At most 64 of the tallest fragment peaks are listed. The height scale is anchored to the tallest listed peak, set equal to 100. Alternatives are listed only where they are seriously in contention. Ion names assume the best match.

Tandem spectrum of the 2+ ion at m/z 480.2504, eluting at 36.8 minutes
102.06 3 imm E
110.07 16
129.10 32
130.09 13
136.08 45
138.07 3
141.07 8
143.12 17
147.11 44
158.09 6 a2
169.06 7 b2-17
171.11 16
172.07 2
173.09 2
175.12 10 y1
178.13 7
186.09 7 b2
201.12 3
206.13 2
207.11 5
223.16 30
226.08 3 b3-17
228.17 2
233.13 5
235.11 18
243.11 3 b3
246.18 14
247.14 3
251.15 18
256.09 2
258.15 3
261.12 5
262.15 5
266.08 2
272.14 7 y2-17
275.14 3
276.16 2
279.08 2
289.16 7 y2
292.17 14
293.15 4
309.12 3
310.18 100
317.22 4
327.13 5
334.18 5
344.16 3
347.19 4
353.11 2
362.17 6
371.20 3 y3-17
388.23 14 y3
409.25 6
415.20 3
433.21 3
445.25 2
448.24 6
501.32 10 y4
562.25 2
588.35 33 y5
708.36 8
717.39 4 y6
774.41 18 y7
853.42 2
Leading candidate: ANGESLVNR 99%
Theoretical neutral mass: 958.4832 Da
Precursor mass error: +3.2 ppm
Matched intensity: 21%
Cleavages seen: 7 of 8
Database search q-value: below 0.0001
Precursor neutral mass: 958.486 Da

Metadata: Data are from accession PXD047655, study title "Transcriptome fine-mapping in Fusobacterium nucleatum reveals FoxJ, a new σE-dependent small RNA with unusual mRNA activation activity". Derived from Fusobacterium nucleatum subsp. nucleatum ATCC 23726. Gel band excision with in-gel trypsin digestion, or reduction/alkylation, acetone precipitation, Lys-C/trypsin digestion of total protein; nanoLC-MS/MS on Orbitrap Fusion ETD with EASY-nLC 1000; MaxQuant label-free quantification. Experimental condition: strain: ATCC 23726; material: cells; genome: NZ_CP028109.1. Digestion protease: trypsin. Spectra were acquired by HCD fragmentation; the instrument was Orbitrap Fusion.